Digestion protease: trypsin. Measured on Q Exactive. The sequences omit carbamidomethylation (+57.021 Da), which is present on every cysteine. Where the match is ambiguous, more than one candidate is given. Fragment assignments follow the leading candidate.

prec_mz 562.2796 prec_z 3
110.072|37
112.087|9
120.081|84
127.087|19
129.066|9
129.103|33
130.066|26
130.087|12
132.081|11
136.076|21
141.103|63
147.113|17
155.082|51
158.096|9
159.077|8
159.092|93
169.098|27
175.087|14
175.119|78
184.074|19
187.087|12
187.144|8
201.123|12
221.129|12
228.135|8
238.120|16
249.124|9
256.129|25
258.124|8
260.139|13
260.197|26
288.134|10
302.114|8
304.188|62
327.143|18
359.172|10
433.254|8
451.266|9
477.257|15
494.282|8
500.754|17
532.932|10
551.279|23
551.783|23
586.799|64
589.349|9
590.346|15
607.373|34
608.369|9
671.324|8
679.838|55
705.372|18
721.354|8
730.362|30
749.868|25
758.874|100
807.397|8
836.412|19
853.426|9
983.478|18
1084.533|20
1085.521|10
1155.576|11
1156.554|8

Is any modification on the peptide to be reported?
Modifications to report: none.

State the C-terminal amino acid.
That is arginine (R).

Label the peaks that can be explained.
{"175.119": "y(1) +R", "494.282": "y(3) +YR", "607.373": "y(4) +I", "304.188": "y(4)^2", "853.426": "y(6) +MD", "500.754": "y(7)^2 +F", "551.279": "y(8)^2 +T", "586.799": "y(9)^2 +A", "679.838": "y(10)^2 +W", "730.362": "y(11)^2 +T", "758.874": "y(12)^2 +G", "807.397": "y(13)^2 +P", "169.098": "b(2) +AP", "477.257": "y(3)-17", "590.346": "y(4)-17", "705.372": "y(5)-17", "836.412": "y(6)-17", "983.478": "y(7)-17", "1084.533": "y(8)-17", "1155.576": "y(9)-17", "671.324": "y(10)-17^2", "721.354": "y(11)-18^2", "749.868": "y(12)-18^2", "141.103": "a(2)", "127.087": "PG-28 internal", "155.082": "PG internal", "159.077": "GT internal", "221.129": "TF-28 internal", "238.120": "PGT-18 internal", "249.124": "TF internal", "256.129": "PGT internal", "258.124": "WA internal", "260.139": "TW-28 internal", "288.134": "TW internal", "359.172": "TWA internal", "433.254": "IYR internal", "112.087": "imm. R-17", "120.081": "imm. F", "136.076": "imm. Y", "159.092": "imm. W", "551.783": "y(8)^2 iso1"}

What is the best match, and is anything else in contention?
APGTWATFMDIYRR (confidence 99%)

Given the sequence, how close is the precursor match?
Since the calculated m/z is 562.2803, the error works out to -1.3 ppm.

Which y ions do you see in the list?
y1, y3, y4, y6, y7, y8, y9, y10, y11, y12 and y13.

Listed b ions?
b2.

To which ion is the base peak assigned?
At m/z 758.874: y(12)^2, corresponding to the last 12 residues (GTWATFMDIYRR), charge 2+.